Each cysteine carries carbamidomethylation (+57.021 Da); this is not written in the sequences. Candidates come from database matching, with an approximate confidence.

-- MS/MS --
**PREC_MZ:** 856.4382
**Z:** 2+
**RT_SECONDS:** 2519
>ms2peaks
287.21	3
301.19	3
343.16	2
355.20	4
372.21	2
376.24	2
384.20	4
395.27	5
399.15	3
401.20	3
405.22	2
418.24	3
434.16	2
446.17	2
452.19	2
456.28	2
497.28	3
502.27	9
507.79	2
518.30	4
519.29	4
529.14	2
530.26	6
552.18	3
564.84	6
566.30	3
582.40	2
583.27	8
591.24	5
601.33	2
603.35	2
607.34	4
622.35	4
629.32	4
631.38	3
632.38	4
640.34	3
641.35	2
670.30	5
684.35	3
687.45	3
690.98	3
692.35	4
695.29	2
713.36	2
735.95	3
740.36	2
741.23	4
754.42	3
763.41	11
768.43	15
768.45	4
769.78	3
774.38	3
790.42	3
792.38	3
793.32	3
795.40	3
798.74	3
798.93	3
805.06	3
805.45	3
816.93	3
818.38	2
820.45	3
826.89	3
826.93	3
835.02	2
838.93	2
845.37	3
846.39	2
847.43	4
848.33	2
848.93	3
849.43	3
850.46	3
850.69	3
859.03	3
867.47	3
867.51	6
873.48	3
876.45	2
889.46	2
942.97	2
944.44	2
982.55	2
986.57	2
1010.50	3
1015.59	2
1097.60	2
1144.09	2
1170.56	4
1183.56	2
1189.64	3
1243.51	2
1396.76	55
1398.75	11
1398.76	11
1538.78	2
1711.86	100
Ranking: {"DAEPGDIFVHIETLR": "98%"}
PTMs: none
Share of listed intensity explained: 45%
Backbone bonds with an ion: 8 of 14
Protein match: Cold shock protein cspD (cspD, A0A0H3C7D5)
Location: 148-162
Protein's organism: Caulobacter vibrioides
Measured neutral mass: 1710.862 Da
Order not shown by the fragments: P4-I7, E12-R15
Assigned peaks:
y(4): 518.30
y(5): 631.38
y(6): 768.43
y(7): 867.51
y(8)^2+: 507.79
y(12): 1396.76
y(13)^2+: 763.41
y(14)^2+: 798.93
b(8): 845.37
b(9): 944.44
y(11)-H2O^2+: 641.35
y(14)-NH3^2+: 790.42
b(5)-H2O: 452.19
precursor-H2O^2+: 847.43
precursor: 1711.86
int PGDIF: 530.26

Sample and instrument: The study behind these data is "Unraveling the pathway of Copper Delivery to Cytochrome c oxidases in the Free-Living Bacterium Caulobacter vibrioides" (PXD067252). The specimen is from Caulobacter vibrioides NA1000. Sample conditions: strain: NA1000; material: whole cells. Proteolysis was carried out with trypsin. Mass spectrometer used: timsTOF Pro.